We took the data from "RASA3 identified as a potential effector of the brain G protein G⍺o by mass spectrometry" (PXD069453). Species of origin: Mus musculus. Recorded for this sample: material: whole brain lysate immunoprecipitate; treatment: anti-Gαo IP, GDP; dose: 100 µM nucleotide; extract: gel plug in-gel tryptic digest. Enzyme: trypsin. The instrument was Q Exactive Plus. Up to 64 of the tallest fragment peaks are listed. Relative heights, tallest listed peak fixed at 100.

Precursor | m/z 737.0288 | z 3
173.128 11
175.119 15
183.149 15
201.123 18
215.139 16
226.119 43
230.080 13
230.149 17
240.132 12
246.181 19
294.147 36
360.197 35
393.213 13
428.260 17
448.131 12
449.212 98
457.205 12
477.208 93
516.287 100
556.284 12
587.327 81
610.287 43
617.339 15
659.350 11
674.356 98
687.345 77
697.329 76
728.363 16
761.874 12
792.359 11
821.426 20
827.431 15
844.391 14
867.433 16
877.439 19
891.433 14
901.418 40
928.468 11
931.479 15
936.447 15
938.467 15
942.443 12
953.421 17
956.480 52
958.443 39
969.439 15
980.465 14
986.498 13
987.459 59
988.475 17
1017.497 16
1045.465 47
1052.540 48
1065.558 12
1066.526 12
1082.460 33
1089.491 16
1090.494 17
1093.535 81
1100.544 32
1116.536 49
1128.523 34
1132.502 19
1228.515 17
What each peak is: 294.15: y2, 457.21: y3, 792.36: y6, 891.43: y7, 1116.54: y9, 761.87: y13²⁺, 477.21: b4, 687.35: b6, 956.48: b9, 1093.54: b10, 230.15: y2-CH4SO, 393.21: y3-CH4SO, 728.36: y6-CH4SO, 827.43: y7-CH4SO, 1052.54: y9-CH4SO, 867.43: b8-H2O, 938.47: b9-H2O, 449.21: a4, 659.35: a6, 617.34: PLPTAH internal
Putative peptide: (-17.03)-QLDHPLPTAHPQVTYAYM(+15.99)K (confidence 0.90)
Mods: cyclisation to pyroglutamate on the N-terminus and oxidation on M18
Molecular formula: C101H149N25O29S
Precursor error: -1.3 ppm
Species: Mus musculus
Observed mass: 2208.065 Da